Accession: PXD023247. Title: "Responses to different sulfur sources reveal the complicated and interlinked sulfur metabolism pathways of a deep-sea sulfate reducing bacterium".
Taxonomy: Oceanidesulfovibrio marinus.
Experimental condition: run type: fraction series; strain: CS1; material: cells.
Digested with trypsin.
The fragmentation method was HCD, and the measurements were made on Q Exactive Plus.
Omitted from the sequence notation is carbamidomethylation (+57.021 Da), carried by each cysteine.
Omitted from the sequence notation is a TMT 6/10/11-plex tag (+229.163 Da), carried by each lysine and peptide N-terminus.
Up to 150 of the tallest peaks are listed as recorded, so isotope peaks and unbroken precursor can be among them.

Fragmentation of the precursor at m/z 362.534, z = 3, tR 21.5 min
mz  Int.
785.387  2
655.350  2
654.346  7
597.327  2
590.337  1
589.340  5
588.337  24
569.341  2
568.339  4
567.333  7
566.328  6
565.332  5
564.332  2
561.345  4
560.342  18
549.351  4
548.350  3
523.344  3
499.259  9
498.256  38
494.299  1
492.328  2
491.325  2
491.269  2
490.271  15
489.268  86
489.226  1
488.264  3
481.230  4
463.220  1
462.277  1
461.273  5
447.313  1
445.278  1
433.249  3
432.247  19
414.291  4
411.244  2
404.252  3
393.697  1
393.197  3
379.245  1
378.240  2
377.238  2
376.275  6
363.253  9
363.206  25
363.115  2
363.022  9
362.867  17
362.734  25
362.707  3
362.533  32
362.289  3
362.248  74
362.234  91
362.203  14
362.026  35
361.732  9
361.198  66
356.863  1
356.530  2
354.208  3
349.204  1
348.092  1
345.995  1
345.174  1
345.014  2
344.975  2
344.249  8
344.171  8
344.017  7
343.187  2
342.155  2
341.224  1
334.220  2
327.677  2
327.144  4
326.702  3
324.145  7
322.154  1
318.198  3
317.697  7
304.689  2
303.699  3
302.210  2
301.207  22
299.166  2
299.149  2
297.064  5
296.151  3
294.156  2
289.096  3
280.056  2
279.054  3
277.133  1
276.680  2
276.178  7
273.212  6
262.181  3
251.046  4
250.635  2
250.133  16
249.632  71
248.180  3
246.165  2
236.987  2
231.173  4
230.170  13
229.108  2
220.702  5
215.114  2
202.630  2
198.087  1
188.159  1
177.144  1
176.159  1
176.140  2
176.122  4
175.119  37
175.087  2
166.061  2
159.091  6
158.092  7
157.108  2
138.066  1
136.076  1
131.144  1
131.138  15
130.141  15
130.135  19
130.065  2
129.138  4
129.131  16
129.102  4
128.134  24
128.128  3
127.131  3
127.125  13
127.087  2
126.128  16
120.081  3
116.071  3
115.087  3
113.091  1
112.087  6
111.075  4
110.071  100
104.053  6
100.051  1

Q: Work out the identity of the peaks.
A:
imm(M)	104.053
imm(H)	110.071
imm(H) M+1	111.075
imm(R-NH3)	112.087
imm(R-NH3) M+1	113.091
tag reporter	126.128
tag reporter	127.125
tag reporter	127.131
tag reporter	128.128
tag reporter	128.134
tag reporter	129.131
tag reporter	129.138
tag reporter	130.135
tag reporter	130.141
tag reporter	131.138
tag reporter	131.144
y_1-H2O	157.108
y_1-NH3	158.092
imm(W)	159.091
y_1	175.119
y_1 M+1	176.122
tag ion	230.170
tag ion M+1	231.173
y_3++	249.632
y_3++ M+1	250.133
y_3++ M+2	250.635
a_1	273.212
internal GVH	294.156
internal HW-CO	296.151
y_4++	299.166
b_1	301.207
b_1 M+1	302.210
internal HW	324.145
y_5++	327.677
y_2-H2O	343.187
y_2-NH3	344.171
precursor-H2O+++	356.530
precursor-H2O+++ M+1	356.863
precursor+++	362.533
precursor+++ M+1	362.867
y_6++	393.197
y_6++ M+1	393.697
a_2	404.252
b_2	432.247
b_2 M+1	433.249
a_3	461.273
a_3 M+1	462.277
y_3-NH3	481.230
b_3	489.268
b_3 M+1	490.271
y_3	498.256
y_3 M+1	499.259
a_4	560.342
a_4 M+1	561.345
b_4	588.337
b_4 M+1	589.340
b_4 M+2	590.337
y_4	597.327
y_5	654.346
y_5 M+1	655.350
y_6	785.387

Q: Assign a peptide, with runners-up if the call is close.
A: AMGVHWR (0.98)

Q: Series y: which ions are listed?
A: y1, y3, y4, y5 and y6.

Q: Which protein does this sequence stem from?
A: Helix-turn-helix transcriptional regulator (E8L03_15480, A0ABX6NHY1), residues 106 to 112.

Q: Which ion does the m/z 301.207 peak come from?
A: The ion at m/z 301.207 is b_1, corresponding to the first residue (A), charge 1+.